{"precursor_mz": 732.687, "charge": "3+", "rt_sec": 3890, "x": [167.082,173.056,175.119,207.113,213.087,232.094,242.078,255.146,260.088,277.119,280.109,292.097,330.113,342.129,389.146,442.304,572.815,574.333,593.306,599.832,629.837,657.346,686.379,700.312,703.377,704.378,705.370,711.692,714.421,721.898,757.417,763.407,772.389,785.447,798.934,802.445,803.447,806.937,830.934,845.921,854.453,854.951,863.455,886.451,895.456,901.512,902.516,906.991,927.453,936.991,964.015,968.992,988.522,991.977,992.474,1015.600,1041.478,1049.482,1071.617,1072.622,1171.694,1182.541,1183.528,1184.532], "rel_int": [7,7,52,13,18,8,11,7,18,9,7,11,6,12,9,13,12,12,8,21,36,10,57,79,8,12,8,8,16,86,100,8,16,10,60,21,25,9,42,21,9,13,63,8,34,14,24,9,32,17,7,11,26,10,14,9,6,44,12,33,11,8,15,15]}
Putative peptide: DGSFEM(ox)AALNRPQGLAYSPR, probability 0.99
Modified residues: oxidation on M6 | Elemental formula: C94H146N28O31S | Bonds covered: 13 of 19 | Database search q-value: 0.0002 | From protein: Thioredoxin domain-containing protein (CHLRE_13g586050v5, A0A2K3D0R0) | Location: 305-324 | Observed mass: 2195.039 Da | Residues the ladder does not order: D1-G2, P12-Q13, G14-L15, A16-P19
Annotated peaks:
173.056	b_2
175.119	y_1
232.094	a_3
242.078	b_3-H2O
255.146	y_2-NH3
260.088	b_3
277.119	internal FE
389.146	b_4-H2O
572.815	y_10²⁺
593.306	y_5
629.837	y_11²⁺
686.379	y_12²⁺
721.898	y_13²⁺
757.417	y_14²⁺
763.407	y_7
798.934	y_15-CH4SO²⁺
830.934	y_15²⁺
863.455	y_16-CH4SO²⁺
886.451	y_16-H2O²⁺
895.456	y_16²⁺
936.991	y_17-CH4SO²⁺
968.992	y_17²⁺
988.522	y_9

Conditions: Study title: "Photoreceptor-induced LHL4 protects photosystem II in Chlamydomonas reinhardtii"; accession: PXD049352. Sampled organism(s): Chlamydomonas reinhardtii. The sample was digested using trypsin. Spectra were acquired on Orbitrap Exploris 480.